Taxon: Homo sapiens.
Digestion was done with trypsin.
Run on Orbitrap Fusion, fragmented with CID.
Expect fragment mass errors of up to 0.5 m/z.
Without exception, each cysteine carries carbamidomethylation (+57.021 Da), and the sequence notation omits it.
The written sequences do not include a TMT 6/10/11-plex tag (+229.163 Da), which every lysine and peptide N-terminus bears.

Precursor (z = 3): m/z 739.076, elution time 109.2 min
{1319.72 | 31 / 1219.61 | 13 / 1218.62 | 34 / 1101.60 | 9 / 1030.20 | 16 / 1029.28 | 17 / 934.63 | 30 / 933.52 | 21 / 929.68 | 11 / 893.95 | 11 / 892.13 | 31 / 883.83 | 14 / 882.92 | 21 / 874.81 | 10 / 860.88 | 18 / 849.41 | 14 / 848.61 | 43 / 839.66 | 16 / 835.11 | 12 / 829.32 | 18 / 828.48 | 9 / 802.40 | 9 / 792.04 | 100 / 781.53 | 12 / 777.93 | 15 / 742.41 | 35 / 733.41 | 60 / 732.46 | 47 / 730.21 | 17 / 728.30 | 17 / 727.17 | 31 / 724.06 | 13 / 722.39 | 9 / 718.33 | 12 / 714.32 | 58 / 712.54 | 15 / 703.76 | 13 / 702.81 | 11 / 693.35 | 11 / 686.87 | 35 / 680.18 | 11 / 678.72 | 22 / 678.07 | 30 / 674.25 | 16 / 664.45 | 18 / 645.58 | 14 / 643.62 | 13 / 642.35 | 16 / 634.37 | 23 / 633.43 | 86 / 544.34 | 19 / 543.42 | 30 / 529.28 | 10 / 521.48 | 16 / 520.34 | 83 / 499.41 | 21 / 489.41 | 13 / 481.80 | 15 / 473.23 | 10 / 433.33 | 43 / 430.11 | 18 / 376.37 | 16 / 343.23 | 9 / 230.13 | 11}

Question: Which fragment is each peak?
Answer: 792.04 = b12++, 633.43 = y4+, 520.34 = y3+, 732.46 = y5+, 848.61 = b13++, 433.33 = y2+, 742.41 = b11++, 1218.62 = b9+, 892.13 = b14++, 678.07 = b10++, 543.42 = b8-H2O++, 634.37 = y4+ isotope, 499.41 = y7++, 882.92 = b14-H2O++, 521.48 = y3+ isotope, 839.66 = b13-H2O++, 642.35 = b4+, 376.37 = y1+, 1219.61 = b9+ isotope, 835.11 = y13-H2O++, 893.95 = y14++, 929.68 = b6+, 529.28 = b3+, 828.48 = b5+

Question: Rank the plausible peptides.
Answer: AEVIWTSSDHQVLSGK
Confidence in the match: 0.99

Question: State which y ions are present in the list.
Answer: y1, y2, y3, y4, y5, y7 and y14.

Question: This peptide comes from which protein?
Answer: Programmed cell death 1 ligand 1 (CD274, Q9NZQ7), residues 163 to 178.

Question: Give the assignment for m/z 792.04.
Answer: It is b12++ at m/z 792.04: the first 12 residues (AEVIWTSSDHQV), charge 2+.

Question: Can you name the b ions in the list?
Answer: b3, b4, b5, b6, b9, b10, b11, b12, b13 and b14.